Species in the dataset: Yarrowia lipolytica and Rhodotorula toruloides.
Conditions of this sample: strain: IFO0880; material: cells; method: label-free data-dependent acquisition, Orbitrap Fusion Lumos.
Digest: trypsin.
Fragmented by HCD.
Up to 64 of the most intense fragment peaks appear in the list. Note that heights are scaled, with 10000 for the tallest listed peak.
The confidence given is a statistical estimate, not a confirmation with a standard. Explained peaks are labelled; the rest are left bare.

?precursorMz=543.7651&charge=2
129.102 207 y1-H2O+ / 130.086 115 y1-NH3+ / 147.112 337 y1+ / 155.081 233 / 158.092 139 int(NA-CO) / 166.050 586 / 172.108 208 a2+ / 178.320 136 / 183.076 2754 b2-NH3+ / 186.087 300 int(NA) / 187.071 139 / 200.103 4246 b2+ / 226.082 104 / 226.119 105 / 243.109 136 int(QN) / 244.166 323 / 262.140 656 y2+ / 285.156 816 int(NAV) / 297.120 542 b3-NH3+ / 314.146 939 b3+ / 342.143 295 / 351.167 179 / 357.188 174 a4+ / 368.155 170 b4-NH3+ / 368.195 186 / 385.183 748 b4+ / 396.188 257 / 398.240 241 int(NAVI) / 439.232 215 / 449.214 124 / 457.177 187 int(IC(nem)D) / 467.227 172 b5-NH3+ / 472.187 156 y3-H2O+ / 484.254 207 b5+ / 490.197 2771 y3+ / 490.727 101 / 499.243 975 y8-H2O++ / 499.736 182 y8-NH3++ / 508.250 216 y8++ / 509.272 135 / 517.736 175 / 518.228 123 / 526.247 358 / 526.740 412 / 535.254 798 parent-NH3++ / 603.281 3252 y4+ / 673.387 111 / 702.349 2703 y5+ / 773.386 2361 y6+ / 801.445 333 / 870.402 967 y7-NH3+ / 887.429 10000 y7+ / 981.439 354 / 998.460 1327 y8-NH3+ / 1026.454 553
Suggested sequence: AQNAVIC(nem)DK - 0.99
Theoretical neutral mass: 1085.5175 Da | Precursor error: -1.7 ppm | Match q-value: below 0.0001 | Stretches of unproven order: none